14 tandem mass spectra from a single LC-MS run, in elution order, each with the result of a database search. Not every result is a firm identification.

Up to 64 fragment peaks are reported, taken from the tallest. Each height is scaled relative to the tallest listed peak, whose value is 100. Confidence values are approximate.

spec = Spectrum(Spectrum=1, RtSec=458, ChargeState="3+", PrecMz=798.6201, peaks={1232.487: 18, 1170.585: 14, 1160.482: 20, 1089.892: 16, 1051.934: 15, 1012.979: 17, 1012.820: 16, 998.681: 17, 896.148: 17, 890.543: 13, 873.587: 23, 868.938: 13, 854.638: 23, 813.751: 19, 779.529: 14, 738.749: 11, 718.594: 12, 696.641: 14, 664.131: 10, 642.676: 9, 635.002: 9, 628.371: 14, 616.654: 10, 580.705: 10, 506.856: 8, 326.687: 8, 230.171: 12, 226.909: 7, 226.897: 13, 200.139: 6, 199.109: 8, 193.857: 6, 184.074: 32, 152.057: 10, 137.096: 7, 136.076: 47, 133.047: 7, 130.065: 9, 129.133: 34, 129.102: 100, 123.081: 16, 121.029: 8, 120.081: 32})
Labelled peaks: nothing assigned
Rank 1: no reliable match

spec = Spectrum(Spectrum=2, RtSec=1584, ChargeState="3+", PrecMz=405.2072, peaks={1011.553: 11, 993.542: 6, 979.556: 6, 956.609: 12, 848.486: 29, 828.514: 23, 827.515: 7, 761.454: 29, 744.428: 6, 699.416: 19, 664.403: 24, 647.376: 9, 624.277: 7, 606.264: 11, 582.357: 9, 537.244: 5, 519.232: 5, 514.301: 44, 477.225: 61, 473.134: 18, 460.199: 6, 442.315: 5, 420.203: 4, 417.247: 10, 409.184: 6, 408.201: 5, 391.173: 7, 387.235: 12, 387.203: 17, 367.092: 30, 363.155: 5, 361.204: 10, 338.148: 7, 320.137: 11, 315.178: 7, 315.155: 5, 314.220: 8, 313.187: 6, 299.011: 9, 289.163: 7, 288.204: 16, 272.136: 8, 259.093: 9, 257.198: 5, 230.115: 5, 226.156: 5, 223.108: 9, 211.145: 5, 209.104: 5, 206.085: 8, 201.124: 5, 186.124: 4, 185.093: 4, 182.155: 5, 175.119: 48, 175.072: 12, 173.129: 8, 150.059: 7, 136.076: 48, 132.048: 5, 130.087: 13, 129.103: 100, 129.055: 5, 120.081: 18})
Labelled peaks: {"immonium Y": 136.076, "a2": 175.072, "y1": 175.119, "y5-NH3": 647.376, "y5": 664.403, "y6-NH3": 744.428, "y6": 761.454, "y7": 848.486, "y8-H2O": 993.542, "y8": 1011.553}
Rank 1: DSYSPPHVRR (probable, 95%)
PTMs: none | Formula: C52H80N18O16 | Error: -0.2 ppm | Explained intensity: 25%
Probably mixed in: EAHAQSIGMNR (3+, m/z 405.20): y2 289.163, b3 338.148, b4 409.184, y3 420.203, y4 477.225, b5 537.244, b6 624.277

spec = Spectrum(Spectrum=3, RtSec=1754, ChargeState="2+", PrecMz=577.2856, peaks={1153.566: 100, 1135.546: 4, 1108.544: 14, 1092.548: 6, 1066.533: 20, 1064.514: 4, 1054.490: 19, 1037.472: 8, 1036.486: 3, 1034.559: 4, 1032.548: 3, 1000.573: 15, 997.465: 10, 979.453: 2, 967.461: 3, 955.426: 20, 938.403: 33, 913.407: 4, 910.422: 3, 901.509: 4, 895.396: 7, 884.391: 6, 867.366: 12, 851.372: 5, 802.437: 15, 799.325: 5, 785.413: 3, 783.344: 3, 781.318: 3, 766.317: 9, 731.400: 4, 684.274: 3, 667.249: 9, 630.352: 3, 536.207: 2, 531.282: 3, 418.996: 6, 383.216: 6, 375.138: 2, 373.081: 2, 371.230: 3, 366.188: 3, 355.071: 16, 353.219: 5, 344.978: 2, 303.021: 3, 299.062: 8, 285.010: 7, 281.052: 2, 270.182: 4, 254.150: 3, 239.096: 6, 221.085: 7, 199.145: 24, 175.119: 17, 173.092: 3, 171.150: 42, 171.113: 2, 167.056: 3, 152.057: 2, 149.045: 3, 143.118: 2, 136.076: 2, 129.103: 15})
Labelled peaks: {"a2": 143.118, "b2": 171.113, "y1": 175.119, "b3": 270.182, "b4-H2O": 353.219, "b4": 371.230, "y6-NH3": 766.317, "y6": 783.344, "y7-NH3": 867.366, "y7": 884.391, "b9": 979.453, "y9-H2O": 1064.514, "parent": 1153.566}
Rank 1: AVVTAMM(ox)CRR (uncertain, 50%); alternatively AVVTAM(ox)MCRR (outside chance, 25%)

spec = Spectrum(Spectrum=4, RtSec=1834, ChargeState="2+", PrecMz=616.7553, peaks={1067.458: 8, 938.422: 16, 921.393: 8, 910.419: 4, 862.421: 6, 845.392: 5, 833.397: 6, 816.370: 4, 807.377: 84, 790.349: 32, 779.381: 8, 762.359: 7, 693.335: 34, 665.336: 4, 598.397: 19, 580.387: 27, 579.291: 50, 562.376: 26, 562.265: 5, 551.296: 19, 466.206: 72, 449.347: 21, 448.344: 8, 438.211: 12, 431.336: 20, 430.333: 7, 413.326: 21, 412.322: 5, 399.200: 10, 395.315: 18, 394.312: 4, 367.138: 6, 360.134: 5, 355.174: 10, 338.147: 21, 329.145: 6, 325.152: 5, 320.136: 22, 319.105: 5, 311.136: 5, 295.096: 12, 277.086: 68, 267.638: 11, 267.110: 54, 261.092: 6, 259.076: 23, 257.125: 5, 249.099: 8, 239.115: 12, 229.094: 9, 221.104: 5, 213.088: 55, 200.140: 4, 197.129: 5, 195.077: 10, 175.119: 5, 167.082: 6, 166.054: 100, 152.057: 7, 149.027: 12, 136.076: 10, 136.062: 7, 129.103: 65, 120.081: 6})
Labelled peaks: nothing assigned
Rank 1: no reliable match

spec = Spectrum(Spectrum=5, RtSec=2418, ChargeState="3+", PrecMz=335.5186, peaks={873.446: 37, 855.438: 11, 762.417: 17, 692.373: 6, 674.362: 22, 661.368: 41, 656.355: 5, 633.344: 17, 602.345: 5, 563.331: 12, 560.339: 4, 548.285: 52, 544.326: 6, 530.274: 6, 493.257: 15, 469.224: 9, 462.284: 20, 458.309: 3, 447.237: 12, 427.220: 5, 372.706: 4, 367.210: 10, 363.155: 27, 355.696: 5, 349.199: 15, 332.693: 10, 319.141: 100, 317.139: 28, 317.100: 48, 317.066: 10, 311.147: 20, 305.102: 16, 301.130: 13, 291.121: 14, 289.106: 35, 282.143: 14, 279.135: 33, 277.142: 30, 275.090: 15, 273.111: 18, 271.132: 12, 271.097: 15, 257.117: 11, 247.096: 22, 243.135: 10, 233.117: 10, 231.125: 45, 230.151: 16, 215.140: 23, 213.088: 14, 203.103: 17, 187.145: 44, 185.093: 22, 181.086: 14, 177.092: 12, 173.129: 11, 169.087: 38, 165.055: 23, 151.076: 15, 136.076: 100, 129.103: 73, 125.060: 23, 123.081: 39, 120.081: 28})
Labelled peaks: {"immonium Y": 136.076, "a2": 215.140, "b2": 243.135, "y2-H2O": 301.130, "y2": 319.141, "int TKH-H2O": 349.199, "int TKH": 367.210, "y6-H2O^2": 372.706, "y3": 447.237, "y4-H2O": 530.274, "y4": 548.285, "y5": 661.368, "y6": 762.417, "y7-H2O": 873.446}
Rank 1: LETLTKHY (secure, 98%)
PTMs: none | Formula: C46H73N11O14 | Error: +0.1 ppm | Explained intensity: 31%

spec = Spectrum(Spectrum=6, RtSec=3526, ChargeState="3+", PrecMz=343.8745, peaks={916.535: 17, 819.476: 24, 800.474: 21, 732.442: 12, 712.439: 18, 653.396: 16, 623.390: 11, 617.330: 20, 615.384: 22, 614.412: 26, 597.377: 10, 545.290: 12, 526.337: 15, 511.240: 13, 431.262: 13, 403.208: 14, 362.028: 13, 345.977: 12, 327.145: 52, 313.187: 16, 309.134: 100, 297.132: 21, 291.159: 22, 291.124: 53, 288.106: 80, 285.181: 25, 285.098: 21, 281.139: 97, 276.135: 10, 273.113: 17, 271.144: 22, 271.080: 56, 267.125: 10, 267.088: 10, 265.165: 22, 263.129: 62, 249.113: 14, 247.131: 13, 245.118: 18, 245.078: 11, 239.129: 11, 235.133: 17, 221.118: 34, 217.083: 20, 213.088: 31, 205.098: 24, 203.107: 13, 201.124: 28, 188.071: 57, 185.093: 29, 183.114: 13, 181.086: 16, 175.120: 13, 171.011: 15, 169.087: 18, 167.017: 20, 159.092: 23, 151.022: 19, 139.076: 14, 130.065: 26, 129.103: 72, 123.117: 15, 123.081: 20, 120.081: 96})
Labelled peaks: {"immonium W": 159.092, "y1": 205.098, "y2": 276.135, "y6": 732.442, "y7": 819.476, "y8": 916.535}
Rank 1: LPSKTKVAW (probable, 90%)
PTMs: none | Formula: C49H80N12O12 | Error: -0.2 ppm | Explained intensity: 7%

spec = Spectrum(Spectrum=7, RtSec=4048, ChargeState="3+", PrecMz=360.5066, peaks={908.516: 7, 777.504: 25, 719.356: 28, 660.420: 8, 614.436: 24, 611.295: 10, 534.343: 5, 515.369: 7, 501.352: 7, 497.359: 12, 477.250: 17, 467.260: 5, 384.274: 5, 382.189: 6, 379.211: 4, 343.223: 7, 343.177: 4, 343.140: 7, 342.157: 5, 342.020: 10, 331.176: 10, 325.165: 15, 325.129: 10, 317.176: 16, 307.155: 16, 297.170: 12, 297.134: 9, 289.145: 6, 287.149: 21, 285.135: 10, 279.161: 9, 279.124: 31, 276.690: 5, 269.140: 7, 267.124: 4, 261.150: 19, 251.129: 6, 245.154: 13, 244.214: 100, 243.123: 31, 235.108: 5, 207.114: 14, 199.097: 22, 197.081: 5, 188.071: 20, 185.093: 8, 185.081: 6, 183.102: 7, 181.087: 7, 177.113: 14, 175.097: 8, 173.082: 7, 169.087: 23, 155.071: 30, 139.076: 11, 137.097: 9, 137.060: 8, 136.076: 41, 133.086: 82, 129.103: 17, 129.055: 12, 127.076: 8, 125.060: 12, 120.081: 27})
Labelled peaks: {"immonium F": 120.081, "b2": 185.093, "y2": 342.157, "y5": 611.295}
Rank 1: SPFHPATHW (uncertain, 55%)

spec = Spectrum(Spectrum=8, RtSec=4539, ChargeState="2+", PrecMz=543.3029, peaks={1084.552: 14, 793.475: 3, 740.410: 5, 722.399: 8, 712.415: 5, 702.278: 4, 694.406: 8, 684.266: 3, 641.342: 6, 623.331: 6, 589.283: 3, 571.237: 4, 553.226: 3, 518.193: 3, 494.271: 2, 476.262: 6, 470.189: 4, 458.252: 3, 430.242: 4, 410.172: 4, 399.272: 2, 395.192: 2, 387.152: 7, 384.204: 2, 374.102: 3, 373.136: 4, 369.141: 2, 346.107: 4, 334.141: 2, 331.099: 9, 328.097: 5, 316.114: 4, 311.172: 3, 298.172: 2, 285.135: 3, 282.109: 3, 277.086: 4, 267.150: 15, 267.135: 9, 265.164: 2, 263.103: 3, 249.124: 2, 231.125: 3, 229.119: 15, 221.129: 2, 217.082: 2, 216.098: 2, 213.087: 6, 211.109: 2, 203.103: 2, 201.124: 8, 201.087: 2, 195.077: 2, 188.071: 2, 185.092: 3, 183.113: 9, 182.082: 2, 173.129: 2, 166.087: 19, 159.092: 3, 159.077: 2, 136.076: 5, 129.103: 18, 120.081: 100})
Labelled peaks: {"immonium F": 120.081, "a2": 201.124, "b2-H2O": 211.109, "b2": 229.119, "int HFV": 384.204, "b4-H2O": 476.262, "b4": 494.271, "b5-H2O": 623.331, "b5": 641.342, "a6": 712.415, "b6-H2O": 722.399, "b6": 740.410}
Rank 1: EVKHFVVEV (uncertain, 60%)

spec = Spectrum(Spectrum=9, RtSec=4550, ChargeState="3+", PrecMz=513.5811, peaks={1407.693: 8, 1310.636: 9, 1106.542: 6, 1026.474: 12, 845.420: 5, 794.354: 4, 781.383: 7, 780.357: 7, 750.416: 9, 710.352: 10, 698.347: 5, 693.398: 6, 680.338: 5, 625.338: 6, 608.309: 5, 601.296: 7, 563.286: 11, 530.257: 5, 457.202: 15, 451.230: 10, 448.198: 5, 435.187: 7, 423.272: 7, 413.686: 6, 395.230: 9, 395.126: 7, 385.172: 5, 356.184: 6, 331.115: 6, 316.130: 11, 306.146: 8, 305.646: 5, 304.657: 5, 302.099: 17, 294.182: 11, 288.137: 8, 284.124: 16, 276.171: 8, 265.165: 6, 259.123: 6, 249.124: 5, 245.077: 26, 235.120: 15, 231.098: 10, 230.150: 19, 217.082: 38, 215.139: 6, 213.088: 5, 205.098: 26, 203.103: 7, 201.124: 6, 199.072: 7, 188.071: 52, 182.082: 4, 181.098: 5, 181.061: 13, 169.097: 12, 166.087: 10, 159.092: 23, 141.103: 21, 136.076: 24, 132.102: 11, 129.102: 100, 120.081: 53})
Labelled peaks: {"immonium F": 120.081, "immonium W": 159.092, "y1": 205.098, "int PAD": 284.124, "y2-H2O": 316.130, "int PADT": 385.172, "y3": 435.187, "y4": 563.286, "y5": 710.352, "y6": 781.383, "y11": 1310.636, "y12": 1407.693}
Rank 1: MPADTNKAFKTEW (secure, 99%)
PTMs: none | Formula: C69H103N17O21S | Error: -1.3 ppm | Explained intensity: 23%

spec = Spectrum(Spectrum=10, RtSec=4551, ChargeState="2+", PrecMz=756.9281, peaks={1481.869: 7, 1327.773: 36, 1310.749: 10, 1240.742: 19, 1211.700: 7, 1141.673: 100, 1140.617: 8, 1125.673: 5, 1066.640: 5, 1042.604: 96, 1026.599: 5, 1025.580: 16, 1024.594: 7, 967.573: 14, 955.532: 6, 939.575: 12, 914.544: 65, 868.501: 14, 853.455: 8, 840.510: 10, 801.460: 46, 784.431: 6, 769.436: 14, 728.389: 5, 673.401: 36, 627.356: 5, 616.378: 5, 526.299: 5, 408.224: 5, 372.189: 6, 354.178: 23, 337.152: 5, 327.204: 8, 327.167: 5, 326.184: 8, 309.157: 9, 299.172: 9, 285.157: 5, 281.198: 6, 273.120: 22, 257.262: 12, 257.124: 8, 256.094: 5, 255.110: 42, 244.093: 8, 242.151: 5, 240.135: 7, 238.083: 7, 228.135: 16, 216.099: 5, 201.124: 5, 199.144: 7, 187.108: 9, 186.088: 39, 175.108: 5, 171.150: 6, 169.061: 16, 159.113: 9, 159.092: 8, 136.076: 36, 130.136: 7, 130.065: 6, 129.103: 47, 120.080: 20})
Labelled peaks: {"int SV-CO": 159.113, "b2-NH3": 169.061, "int VV-CO": 171.150, "y2": 175.108, "b2": 186.088, "int SV": 187.108, "int VV": 199.144, "int QS": 216.099, "int VQ": 228.135, "int QL": 242.151, "b3-H2O": 255.110, "b3-NH3": 256.094, "b3": 273.120, "int LQG": 299.172, "int VVQ": 327.204, "b4-H2O": 354.178, "b4": 372.189, "y6": 616.378, "y7": 673.401, "y8-NH3": 784.431, "y8": 801.460, "y9": 914.544, "y10-H2O": 1024.594, "y10-NH3": 1025.580, "y10": 1042.604, "b11": 1140.617, "y11": 1141.673, "y12": 1240.742, "y13-NH3": 1310.749, "y13": 1327.773}
Rank 1: GQSVVQLQGSRVVVG (secure, 99%)
PTMs: none | Formula: C64H113N21O21 | Error: -0.2 ppm | Explained intensity: 67%

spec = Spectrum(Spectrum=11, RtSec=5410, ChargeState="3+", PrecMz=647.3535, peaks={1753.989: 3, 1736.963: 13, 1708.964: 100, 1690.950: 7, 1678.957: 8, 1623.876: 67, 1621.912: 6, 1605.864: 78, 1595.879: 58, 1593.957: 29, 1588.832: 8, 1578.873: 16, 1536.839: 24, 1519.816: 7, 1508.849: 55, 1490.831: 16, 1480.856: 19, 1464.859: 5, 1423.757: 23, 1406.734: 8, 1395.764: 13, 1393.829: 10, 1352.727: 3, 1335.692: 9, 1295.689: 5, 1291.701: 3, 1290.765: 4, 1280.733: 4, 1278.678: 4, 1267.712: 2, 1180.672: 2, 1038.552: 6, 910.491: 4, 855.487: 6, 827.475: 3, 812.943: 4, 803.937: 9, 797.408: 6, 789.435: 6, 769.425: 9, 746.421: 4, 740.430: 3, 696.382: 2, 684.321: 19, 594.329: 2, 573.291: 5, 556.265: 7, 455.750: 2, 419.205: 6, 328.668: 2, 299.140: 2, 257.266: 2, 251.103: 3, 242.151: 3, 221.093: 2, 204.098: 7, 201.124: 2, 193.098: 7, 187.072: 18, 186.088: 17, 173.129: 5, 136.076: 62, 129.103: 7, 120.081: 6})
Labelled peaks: {"immonium F": 120.081, "y2-H2O": 186.088, "y2-NH3": 187.072, "y2": 204.098, "int GAL": 242.151, "b3": 419.205, "b7^2": 455.750, "b4": 556.265, "b5": 684.321, "b6": 797.408, "b7": 910.491, "b8": 1038.552, "a10": 1267.712, "b10-NH3": 1278.678, "b10": 1295.689, "b11-NH3": 1335.692, "b11": 1352.727, "a12": 1395.764, "b12-NH3": 1406.734, "b12": 1423.757, "a13": 1508.849, "b13-NH3": 1519.816, "b13": 1536.839, "a14": 1595.879, "b14-H2O": 1605.864, "b14": 1623.876, "a15": 1708.964, "b15": 1736.963}
Rank 1: DFRHQILQTRGALSLQG (secure, 99%)
PTMs: none | Formula: C84H138N28O25 | Error: -0.1 ppm | Explained intensity: 67%

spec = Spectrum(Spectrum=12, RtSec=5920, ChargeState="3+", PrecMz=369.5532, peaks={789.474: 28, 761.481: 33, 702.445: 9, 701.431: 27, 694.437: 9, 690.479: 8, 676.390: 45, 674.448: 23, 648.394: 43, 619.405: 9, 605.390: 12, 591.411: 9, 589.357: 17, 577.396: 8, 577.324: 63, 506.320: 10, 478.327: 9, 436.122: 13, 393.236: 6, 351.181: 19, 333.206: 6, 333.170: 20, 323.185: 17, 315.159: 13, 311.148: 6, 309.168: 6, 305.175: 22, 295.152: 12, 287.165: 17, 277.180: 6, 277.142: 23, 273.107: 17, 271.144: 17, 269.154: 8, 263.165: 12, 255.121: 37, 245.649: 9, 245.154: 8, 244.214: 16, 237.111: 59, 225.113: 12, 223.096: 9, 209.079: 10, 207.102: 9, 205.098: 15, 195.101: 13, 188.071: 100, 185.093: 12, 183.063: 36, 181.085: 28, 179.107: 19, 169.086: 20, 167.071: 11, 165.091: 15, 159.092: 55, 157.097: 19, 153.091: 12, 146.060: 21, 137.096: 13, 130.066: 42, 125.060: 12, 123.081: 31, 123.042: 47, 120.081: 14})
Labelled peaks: {"a2": 157.097, "immonium W": 159.092, "b2": 185.093, "y1": 205.098, "b5": 577.324, "a6": 648.394, "b6": 676.390, "a7": 761.481, "b7": 789.474}
Rank 1: SPVHRVLLW (probable, 85%)
PTMs: none | Formula: C53H83N15O11 | Error: -1.7 ppm | Explained intensity: 24%

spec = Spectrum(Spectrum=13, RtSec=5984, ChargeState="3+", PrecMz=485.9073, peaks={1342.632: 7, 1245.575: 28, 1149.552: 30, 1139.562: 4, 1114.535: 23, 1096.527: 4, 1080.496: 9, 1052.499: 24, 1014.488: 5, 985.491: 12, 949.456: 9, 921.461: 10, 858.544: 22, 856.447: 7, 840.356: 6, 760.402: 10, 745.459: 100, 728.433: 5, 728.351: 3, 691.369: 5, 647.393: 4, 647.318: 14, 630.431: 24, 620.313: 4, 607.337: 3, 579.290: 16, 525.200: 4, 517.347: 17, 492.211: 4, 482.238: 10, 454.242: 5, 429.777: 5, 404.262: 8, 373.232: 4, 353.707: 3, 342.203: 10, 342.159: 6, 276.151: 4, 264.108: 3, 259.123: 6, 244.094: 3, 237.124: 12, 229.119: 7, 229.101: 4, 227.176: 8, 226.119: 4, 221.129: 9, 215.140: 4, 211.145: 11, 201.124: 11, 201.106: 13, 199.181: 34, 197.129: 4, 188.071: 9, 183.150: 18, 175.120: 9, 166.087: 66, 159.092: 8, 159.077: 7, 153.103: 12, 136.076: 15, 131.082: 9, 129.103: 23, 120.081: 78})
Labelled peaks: {"immonium F": 120.081, "immonium Y": 136.076, "immonium W": 159.092, "y1": 166.087, "a2": 183.150, "b2": 211.145, "y6": 856.447, "y7": 985.491, "y8-H2O": 1096.527, "y8": 1114.535, "y9": 1245.575, "y10": 1342.632}
Rank 1: IPMEEKRGWYF (secure, 99%)
PTMs: none | Formula: C69H98N16O17S | Error: -1.1 ppm | Explained intensity: 33%

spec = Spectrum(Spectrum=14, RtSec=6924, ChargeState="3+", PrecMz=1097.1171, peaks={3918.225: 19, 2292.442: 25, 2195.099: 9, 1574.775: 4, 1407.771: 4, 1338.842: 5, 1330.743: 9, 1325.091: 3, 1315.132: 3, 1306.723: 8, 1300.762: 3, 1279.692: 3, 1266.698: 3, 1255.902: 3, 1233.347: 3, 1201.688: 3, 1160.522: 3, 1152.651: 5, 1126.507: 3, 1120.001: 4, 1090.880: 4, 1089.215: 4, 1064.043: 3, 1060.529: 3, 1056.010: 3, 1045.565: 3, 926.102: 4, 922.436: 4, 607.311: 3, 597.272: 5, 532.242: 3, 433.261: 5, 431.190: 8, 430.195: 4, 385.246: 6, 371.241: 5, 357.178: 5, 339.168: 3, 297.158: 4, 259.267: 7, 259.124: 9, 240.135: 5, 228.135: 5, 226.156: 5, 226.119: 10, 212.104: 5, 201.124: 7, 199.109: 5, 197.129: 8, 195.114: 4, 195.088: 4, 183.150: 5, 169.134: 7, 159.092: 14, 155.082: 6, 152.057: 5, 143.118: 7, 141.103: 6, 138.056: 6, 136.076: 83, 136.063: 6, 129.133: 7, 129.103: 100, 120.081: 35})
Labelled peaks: nothing assigned
Rank 1: no confident match

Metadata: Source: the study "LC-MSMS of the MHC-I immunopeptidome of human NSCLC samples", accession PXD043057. Sample source (organism): Homo sapiens. Proteogenomic study of the MHC class I immunopeptidome of primary non-small cell lung cancer tumors, using sample-specific RNA-seq databases to identify MHC I-associated peptides and classify them as mutated or unmutated tumor antigens. All runs are tumor samples from individual patients, some injected twice, with no treatment or control groups. Recorded for this sample: material: lung tumor tissue; clinical group: non-small cell lung carcinoma; extract: MHC class I immunoprecipitation (W6/32), eluted peptides. The workflow contained no protease digestion step. Acquisition was done on orbitrap.